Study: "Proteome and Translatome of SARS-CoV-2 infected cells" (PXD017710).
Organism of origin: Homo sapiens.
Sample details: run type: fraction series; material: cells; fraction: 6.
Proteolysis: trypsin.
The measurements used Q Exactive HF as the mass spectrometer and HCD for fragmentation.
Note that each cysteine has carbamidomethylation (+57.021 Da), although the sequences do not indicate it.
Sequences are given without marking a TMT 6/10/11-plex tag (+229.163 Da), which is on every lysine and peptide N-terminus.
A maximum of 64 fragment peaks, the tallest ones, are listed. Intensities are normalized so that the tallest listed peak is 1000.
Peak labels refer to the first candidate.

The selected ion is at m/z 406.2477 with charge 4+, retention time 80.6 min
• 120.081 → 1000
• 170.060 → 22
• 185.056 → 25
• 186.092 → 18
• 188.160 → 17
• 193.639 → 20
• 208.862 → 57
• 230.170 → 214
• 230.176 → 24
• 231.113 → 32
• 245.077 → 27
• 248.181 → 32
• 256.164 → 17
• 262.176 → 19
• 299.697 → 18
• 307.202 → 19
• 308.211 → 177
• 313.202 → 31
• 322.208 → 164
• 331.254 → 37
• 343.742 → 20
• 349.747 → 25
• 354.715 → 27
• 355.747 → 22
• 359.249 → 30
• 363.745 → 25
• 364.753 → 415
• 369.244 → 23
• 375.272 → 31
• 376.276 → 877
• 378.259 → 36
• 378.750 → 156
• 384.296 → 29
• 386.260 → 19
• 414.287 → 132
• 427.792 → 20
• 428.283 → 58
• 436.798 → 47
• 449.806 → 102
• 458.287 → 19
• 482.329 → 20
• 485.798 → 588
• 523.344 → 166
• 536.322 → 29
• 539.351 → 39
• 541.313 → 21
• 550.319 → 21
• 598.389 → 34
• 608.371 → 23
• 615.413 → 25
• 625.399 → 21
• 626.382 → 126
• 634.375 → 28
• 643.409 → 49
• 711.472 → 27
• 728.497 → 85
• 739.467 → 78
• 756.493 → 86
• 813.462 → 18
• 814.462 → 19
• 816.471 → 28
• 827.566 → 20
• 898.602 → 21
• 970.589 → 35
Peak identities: 120.081 -> imm. F | 193.639 -> b1 2+ | 230.170 -> cleaved tag | 245.077 -> DE internal | 262.176 -> y2 2+ | 313.202 -> b4-H2O 2+ | 322.208 -> b4 2+ | 359.249 -> y1-NH3 | 376.276 -> y1 | 378.750 -> b5 2+ | 428.283 -> b6 2+ | 482.329 -> b2-NH3 | 485.798 -> b7 2+ | 523.344 -> y2 | 539.351 -> b3-NH3 | 541.313 -> b8-H2O 2+ | 550.319 -> b8 2+ | 615.413 -> a4 | 625.399 -> b4-H2O | 626.382 -> b4-NH3 | 634.375 -> y3-H2O | 643.409 -> b4 | 728.497 -> a5 | 739.467 -> b5-NH3 | 756.493 -> b5 | 970.589 -> b7
Ranking:
* RLGSLVDEFK (high)
Formula: C68[13C]8H126N16[15N]2O20
Theoretical neutral mass: 1620.9605 Da
Precursor mass error: +0.7 ppm
Intensity explained: 70%
Cleavages seen: 7 of 9
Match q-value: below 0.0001
Protein: X-ray repair cross-complementing protein 6 (XRCC6, P12956)
Location: 517-526
Protein's organism: Homo sapiens